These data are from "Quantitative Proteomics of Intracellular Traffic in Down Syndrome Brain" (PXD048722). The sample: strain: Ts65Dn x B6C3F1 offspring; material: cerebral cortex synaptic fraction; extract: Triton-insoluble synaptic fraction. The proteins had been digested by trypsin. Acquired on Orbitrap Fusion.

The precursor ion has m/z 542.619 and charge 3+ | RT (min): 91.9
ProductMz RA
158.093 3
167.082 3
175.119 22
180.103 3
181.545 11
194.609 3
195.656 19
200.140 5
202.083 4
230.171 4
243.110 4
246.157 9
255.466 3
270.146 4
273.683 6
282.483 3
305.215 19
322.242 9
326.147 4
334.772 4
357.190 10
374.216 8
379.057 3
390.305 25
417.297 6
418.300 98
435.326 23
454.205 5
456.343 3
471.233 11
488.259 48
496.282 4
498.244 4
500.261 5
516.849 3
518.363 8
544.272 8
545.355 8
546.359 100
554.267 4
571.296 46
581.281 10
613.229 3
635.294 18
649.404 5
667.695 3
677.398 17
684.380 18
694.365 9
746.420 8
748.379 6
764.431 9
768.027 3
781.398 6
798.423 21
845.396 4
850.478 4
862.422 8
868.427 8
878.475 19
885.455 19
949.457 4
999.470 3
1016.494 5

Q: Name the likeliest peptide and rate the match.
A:
  (tmtpro)-IQMSNLM(ox)NQAR - 99%

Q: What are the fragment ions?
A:
546.359	b2
418.300	b1
488.259	y4
571.296	y5-CH4SO
390.305	a1
175.119	y1
798.423	y7-CH4SO
878.475	b5
885.455	y8-CH4SO
305.215	tag ion
684.380	y6-CH4SO
635.294	y5
677.398	b3
471.233	y4-NH3
357.190	y3-NH3
246.157	y2
764.431	b4
746.420	b4-H2O
374.216	y3
518.363	a2
862.422	y7
748.379	y6
1016.494	y9-CH4SO
649.404	a3
949.457	y8
845.396	y7-NH3
850.478	a5
202.083	int. SN
243.110	int. NQ
158.093	y1-NH3

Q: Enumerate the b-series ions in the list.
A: b1, b2, b3, b4 and b5.